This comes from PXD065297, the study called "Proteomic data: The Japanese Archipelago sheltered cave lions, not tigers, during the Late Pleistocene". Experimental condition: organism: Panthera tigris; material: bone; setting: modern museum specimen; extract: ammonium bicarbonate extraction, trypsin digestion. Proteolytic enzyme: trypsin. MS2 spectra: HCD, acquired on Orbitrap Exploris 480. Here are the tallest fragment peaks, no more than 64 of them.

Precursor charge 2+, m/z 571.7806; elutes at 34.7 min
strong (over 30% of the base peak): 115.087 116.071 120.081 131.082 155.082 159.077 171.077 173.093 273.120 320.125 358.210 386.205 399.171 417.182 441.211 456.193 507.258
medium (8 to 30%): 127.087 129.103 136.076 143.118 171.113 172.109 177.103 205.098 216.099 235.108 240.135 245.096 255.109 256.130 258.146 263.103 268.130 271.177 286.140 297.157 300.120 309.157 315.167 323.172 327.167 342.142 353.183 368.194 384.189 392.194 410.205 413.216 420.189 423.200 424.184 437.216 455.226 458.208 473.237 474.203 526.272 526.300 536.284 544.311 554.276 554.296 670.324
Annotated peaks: 116.071 (y1 +P); 173.093 (y2 +G); 320.125 (y3 +M(ox)); 417.182 (y4 +P); 474.203 (y5 +G); 670.324 (y7 +VP); 159.077 (b2 +SA); 216.099 (b3 +G); 273.120 (b4 +G); 386.205 (b5 +I); 473.237 (b6 +S); 155.082 (y2-H2O); 256.130 (y3-CH4SO); 353.183 (y4-CH4SO); 399.171 (y4-H2O); 410.205 (y5-CH4SO); 507.258 (y6-CH4SO); 255.109 (b4-H2O); 368.194 (b5-H2O); 455.226 (b6-H2O); 554.296 (b7-H2O); 131.082 (a2); 358.210 (a5); 240.135 (int GIS-H2O); 258.146 (int GIS); 315.167 (int GGIS); 456.193 (int PGPM(ox)G)
Suggested sequence: SAGGISVPGPM(ox)GP
Reliability: 55%
Close rivals: SAGGISVPGP(ox)MGP, probability 30%; SAGGISVP(ox)GPMGP, probability 15%
Positional isomers that this scan does not fully resolve.
Precursor neutral mass: 1141.547 Da